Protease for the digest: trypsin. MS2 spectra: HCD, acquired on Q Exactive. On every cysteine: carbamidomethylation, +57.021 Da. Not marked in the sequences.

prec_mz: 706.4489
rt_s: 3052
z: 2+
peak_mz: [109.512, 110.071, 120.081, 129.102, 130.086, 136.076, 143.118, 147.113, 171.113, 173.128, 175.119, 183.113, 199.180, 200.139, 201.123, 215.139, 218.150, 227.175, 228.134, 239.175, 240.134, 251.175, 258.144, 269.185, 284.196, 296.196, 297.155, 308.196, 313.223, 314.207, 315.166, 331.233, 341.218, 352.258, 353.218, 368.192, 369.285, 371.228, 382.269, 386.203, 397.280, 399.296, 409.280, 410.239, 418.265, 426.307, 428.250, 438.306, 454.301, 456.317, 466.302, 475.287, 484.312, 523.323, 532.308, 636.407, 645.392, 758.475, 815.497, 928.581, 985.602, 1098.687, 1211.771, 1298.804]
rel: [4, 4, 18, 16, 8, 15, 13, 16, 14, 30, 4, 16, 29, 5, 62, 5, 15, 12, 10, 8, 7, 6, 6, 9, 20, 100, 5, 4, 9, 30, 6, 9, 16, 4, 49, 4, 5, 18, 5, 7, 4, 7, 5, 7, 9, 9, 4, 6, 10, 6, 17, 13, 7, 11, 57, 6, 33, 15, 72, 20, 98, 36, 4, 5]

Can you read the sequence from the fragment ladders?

The uncharged mass of the precursor at m/z 706.4489 (2+) is 1410.883 Da.

With water plus a proton (19.018) as the starting point, the y ladder from the C-terminus reads:
y1 147.113: +128.095 = K
y2 218.150: +71.037 = A
y3 331.233: +113.083 = L/I
y4 418.265: +87.032 = S
y5 475.287: +57.022 = G
y6 532.308: +57.021 = G
y7 645.392: +113.084 = L/I
y8 758.475: +113.083 = L/I
y9 815.497: +57.022 = G
y10 928.581: +113.084 = L/I
y11 985.602: +57.021 = G
y12 1098.687: +113.085 = L/I
y13 1211.771: +113.084 = L/I
y14 1298.804: +87.033 = S
Spacing between the final y ion and MH+: 113.09 = L/I

With a proton (1.007) as the starting point, the b ladder from the N-terminus reads:
b2 201.123: +200.116 = perhaps L/I + S, or T + V (order unknown)
b3 314.207: +113.084 = L/I
b5 484.312: +170.105 = perhaps A + V, or G + L/I (order unknown)

The peptide in the match is ISIIGLGLIGGSLAK, at 1410.881 Da by calculation. Note that the steps do not separate L from I.

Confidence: very high, 99%
Assigned peaks: 129.10 y(1)-H2O+, 130.09 y(1)-NH3+, 143.12 internal-IG-CO, 147.11 y(1)+, 171.11 internal-IG, 173.13 a(2)+, 183.11 b(2)-H2O+, 199.18 internal-II-CO, 200.14 y(2)-H2O+, 201.12 b(2)+, 218.15 y(2)+, 227.18 internal-II, 228.13 internal-GLG, 240.13 internal-GSL-H2O, 258.14 internal-GSL, 284.20 internal-IIG, 296.20 b(3)-H2O+, 313.22 y(3)-H2O+, 314.21 b(3)+, 315.17 internal-IGGS, 331.23 y(3)+, 341.22 internal-IGLG, 371.23 y(8)-NH3++, 397.28 internal-IIGL, 409.28 b(4)-H2O+, 418.27 y(4)+, 456.32 a(5)+, 466.30 b(5)-H2O+, 475.29 y(5)+, 484.31 b(5)+, 532.31 y(6)+, 636.41 b(7)-H2O+, 645.39 y(7)+, 758.48 y(8)+, 815.50 y(9)+, 928.58 y(10)+, 985.60 y(11)+, 1098.69 y(12)+, 1211.77 y(13)+, 1298.80 y(14)+